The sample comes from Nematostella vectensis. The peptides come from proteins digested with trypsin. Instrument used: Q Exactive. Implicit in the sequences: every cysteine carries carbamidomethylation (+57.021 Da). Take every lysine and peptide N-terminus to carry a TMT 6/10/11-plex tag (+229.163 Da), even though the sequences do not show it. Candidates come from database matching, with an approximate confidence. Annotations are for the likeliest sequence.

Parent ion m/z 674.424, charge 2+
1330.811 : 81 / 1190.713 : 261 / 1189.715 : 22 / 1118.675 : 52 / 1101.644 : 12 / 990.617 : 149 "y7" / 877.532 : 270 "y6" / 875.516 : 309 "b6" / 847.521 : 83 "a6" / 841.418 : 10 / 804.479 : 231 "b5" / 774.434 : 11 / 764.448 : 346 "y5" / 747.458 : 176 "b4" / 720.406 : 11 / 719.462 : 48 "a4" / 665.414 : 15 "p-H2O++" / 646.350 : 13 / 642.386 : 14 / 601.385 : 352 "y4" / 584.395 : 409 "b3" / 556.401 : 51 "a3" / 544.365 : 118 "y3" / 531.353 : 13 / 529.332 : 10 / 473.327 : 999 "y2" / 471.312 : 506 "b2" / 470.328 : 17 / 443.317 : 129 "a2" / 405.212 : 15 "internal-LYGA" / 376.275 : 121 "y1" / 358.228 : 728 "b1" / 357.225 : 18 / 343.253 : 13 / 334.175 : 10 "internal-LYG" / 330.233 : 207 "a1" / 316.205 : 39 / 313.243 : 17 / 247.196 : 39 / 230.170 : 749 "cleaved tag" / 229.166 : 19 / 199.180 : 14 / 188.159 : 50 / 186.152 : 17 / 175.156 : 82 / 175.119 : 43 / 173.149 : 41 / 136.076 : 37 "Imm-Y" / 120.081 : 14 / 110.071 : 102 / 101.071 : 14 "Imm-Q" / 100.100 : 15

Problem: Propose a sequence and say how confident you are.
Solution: QILYGAPK
How sure: 0.99
Could also be: nothing close

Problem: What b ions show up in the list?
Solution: b1, b2, b3, b4, b5 and b6.

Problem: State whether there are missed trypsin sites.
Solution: The peptide contains none.

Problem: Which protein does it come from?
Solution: Uncharacterized protein (NEMVEDRAFT_v1g93924, A7RUG0), residues 284 to 291 (shared; other genes: 1).